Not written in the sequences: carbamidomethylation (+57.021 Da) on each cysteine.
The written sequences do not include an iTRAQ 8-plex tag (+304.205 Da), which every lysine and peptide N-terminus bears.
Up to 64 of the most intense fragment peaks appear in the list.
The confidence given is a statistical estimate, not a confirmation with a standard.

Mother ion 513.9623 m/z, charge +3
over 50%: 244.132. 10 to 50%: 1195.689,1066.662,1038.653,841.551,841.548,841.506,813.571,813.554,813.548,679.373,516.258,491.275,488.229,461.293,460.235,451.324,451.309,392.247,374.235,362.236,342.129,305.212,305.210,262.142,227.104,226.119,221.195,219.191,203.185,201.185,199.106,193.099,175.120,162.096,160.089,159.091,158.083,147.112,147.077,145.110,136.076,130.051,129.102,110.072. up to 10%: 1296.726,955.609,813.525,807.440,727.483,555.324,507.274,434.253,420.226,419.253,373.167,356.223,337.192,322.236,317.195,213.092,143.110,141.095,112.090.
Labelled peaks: y2 244.13, y1 147.08, b5 841.55, y2-17 227.10, a5 813.55, b7 1066.66, b8 1195.69, y1-17 130.05, y2-18 226.12, cleaved tag 305.21, b6-17^2 461.29, b9 1296.73, b4-17^2 356.22
Plausible peptides:
#1 LRGPLPQETPQ, near certain, 98%
Explained intensity: 29%
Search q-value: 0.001
Protein match: Myosin heavy chain 11 (MYH11, A0ABI7XP60)
Location: 1935-1945
Species: Felis catus
Order taken from the database: L1-L5, P6-Q7

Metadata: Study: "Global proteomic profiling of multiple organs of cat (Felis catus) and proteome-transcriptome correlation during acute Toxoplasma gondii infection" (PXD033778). The sample is from Felis catus. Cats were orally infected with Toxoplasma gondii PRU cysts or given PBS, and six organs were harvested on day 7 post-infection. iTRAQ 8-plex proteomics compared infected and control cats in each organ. Sample details: time: 7 days post-infection. Digestion enzyme: trypsin. Instrument used: TripleTOF 5600.